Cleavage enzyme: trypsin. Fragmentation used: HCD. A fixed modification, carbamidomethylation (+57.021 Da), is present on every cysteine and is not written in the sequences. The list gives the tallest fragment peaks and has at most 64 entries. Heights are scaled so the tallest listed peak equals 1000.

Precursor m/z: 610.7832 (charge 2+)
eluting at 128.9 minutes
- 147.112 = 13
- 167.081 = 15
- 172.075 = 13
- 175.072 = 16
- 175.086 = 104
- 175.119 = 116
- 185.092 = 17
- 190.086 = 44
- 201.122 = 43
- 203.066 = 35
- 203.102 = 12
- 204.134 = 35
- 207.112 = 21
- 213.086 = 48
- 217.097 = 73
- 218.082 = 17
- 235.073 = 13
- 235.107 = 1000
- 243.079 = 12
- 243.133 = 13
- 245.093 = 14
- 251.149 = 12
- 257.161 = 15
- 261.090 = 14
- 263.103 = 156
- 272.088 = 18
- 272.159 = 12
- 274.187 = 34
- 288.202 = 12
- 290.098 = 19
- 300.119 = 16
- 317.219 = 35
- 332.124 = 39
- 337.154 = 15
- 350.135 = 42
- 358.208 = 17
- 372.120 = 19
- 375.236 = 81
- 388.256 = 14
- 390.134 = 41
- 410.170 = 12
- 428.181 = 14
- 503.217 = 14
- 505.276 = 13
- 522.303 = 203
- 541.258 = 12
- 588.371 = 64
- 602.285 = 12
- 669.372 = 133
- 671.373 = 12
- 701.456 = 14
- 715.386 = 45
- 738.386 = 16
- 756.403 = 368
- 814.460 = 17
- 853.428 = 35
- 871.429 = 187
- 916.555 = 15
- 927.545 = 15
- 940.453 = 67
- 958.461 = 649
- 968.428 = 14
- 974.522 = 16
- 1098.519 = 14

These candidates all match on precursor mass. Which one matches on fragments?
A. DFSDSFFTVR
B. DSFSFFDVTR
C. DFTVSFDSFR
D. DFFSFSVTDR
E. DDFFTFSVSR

Answer: A

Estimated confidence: 99%
Fragment ions: 175.072 -> internal-SD-CO | 175.119 -> y1+ | 201.122 -> internal-TV | 203.066 -> internal-SD | 235.107 -> a2+ | 245.093 -> b2-H2O+ | 257.161 -> y2-NH3+ | 263.103 -> b2+ | 272.088 -> internal-SDS-H2O | 274.187 -> y2+ | 290.098 -> internal-SDS | 332.124 -> b3-H2O+ | 350.135 -> b3+ | 358.208 -> y3-NH3+ | 375.236 -> y3+ | 505.276 -> y4-NH3+ | 522.303 -> y4+ | 669.372 -> y5+ | 756.403 -> y6+ | 853.428 -> y7-H2O+ | 871.429 -> y7+ | 940.453 -> y8-H2O+ | 958.461 -> y8+